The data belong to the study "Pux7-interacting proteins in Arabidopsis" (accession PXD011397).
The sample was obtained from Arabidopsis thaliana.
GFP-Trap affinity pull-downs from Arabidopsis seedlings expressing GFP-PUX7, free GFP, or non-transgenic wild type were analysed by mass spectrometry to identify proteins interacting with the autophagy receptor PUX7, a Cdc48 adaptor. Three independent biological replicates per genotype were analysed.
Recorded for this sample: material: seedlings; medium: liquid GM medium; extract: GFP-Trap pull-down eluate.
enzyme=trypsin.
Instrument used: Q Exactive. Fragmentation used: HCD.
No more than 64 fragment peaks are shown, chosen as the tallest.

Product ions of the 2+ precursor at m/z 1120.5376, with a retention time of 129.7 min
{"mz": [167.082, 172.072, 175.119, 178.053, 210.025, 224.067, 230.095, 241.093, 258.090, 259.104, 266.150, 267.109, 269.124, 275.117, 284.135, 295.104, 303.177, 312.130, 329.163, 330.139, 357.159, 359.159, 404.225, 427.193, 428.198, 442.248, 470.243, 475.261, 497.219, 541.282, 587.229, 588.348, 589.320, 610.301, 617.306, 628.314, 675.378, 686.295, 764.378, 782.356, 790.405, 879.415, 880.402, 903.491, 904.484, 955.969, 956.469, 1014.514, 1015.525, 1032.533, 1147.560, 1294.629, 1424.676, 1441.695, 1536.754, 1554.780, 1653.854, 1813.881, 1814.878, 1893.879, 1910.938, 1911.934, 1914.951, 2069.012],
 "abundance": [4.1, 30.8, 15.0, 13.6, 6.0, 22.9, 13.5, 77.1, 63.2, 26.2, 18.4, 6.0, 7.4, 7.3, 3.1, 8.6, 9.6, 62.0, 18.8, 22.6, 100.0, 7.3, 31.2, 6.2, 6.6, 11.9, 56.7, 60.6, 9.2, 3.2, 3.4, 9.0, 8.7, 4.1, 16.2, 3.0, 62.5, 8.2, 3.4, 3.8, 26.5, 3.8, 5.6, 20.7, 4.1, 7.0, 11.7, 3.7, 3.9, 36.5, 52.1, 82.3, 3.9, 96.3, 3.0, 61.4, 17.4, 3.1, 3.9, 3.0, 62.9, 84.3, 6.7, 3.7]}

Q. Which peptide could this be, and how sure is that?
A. (carb)-QSAPC(cam)VLFFDELDSIATQR
Confidence: 0.90

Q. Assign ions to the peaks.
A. 172.07 b_1; 175.12 y_1; 230.10 int PC(cam)-CO; 241.09 b_2-H2O; 258.09 int PC(cam); 259.10 b_2; 303.18 y_2; 312.13 b_3-H2O; 330.14 b_3; 357.16 int PC(cam)V; 404.23 y_3; 427.19 b_4; 428.20 int APC(cam)V; 470.24 int PC(cam)VL; 475.26 y_4; 587.23 b_5; 588.35 y_5; 675.38 y_6; 686.30 b_6; 764.38 int PC(cam)VLFF; 782.36 b_7-NH3; 790.41 y_7; 903.49 y_8; 955.97 y_16++; 956.47 y_16++ iso1; 1014.51 y_9-H2O; 1015.53 y_9-H2O iso1; 1032.53 y_9; 1147.56 y_10; 1294.63 y_11; 1424.68 y_12-NH3; 1441.70 y_12; 1554.78 y_13; 1653.85 y_14; 1813.88 y_15; 1814.88 y_15 iso1; 1910.94 y_16; 1911.93 y_16 iso1; 2069.01 y_18

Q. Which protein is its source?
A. Cell division control protein 48 homolog A (CDC48A, P54609), residues 571 to 589 (not unique: other genes encoding it, 7).

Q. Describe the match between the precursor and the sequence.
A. m/z calculated: 1120.5362. Resulting error: +1.2 ppm.

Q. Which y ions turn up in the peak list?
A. y1, y2, y3, y4, y5, y6, y7, y8, y9, y10, y11, y12, y13, y14, y15, y16 and y18.